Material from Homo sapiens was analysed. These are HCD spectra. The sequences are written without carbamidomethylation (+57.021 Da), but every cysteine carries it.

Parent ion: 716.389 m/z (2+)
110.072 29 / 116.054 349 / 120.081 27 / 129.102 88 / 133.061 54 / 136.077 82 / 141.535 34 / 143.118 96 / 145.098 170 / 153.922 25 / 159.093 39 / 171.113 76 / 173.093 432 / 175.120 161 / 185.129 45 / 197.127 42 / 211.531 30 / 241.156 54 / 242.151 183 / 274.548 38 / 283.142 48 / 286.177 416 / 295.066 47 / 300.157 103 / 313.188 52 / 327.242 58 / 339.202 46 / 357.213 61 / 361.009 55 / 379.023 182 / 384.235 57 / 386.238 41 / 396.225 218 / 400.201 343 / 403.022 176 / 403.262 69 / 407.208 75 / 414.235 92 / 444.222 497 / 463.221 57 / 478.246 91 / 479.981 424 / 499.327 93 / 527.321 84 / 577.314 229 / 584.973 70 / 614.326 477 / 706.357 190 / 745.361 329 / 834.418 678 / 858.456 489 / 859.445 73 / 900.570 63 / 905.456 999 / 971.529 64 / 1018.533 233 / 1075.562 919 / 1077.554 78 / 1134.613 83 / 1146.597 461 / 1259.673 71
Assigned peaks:
- y1 +R, 175.120
- y3 +TM, 407.208
- y4 +A, 478.246
- y5 +V, 577.314
- y6 +E, 706.357
- y7 +Q, 834.418
- y8 +A, 905.456
- y9 +L, 1018.533
- y10 +G, 1075.562
- y11 +A, 1146.597
- y12 +L, 1259.673
- b2 +TA, 173.093
- b3 +L, 286.177
- b4 +A, 357.213
- b5 +G, 414.235
- b6 +L, 527.321
- y8-H2O++, 444.222
- b4-H2O, 339.202
- b5-H2O, 396.225
- a2, 145.098
- a5, 386.238
- a6, 499.327
- GL-CO internal, 143.118
- GL internal, 171.113
- AL internal, 185.129
- LAG internal, 242.151
- EVA internal, 300.157
- LAQ internal, 313.188
Likeliest peptide: TALAGLAQEVATMR 99%
Calculated monoisotopic mass: 1430.7551 Da
Share of listed intensity explained: 62%
Bond coverage: 11 of 13
Protein match: Protein KRBA1 (KRBA1, A5PL33)
Protein positions: 819-832
Organism: Homo sapiens
Neutral mass: 1430.763 Da